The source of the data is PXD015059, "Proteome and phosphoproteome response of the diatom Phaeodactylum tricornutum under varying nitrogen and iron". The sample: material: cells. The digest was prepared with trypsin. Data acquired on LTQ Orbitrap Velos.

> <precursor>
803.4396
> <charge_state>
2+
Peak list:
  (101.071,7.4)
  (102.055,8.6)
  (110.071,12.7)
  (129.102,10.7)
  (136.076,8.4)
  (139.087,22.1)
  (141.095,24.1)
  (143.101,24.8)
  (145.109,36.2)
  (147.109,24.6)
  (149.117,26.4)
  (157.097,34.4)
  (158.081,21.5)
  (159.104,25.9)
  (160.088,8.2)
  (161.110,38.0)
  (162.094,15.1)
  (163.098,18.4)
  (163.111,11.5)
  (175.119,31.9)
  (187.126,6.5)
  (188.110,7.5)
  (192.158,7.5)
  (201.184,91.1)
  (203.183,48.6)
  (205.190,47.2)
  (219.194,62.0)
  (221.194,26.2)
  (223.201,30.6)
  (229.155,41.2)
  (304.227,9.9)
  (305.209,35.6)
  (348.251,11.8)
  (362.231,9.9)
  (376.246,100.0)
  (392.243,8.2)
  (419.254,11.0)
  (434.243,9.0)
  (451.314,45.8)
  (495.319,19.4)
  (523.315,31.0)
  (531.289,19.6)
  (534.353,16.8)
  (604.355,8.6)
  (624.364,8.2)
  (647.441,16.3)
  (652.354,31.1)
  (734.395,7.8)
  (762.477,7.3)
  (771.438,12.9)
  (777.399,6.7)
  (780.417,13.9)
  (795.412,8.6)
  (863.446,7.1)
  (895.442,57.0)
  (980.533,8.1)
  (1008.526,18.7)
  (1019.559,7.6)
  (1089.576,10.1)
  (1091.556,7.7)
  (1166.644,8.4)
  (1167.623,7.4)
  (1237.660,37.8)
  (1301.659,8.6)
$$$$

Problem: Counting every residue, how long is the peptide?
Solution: Peptide length = 8 residues.

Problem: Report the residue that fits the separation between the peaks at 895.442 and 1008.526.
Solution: Between the peaks lies a gap of 113.084, matching leucine or isoleucine (L/I), for which the residue mass is 113.084.

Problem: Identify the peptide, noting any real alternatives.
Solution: [iTRAQ8plex]-AFEQDLM[Oxidation]K[iTRAQ8plex], 99%

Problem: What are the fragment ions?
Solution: {"imm. Q": 101.071, "imm. E": 102.055, "whole tag": 305.209, "a1": 348.251, "b1": 376.246, "y1": 451.314, "a2": 495.319, "b2": 523.315, "y2-CH4SO": 534.353, "a3": 624.364, "b3": 652.354, "parent-CH4SO++": 771.438, "b4": 780.417, "b5": 895.442, "a6": 980.533, "b6": 1008.526, "y6-CH4SO": 1019.559, "b7-CH4SO": 1091.556}

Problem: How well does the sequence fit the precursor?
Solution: Error -2.9 ppm vs. calculated m/z 803.4420.

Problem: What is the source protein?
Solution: glutamate synthase (ferredoxin) (GltX, B7GAZ5), residues 228 to 235.

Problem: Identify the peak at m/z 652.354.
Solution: At m/z 652.354 the ion is b3, which denotes the first 3 residues (AFE), charge 1+.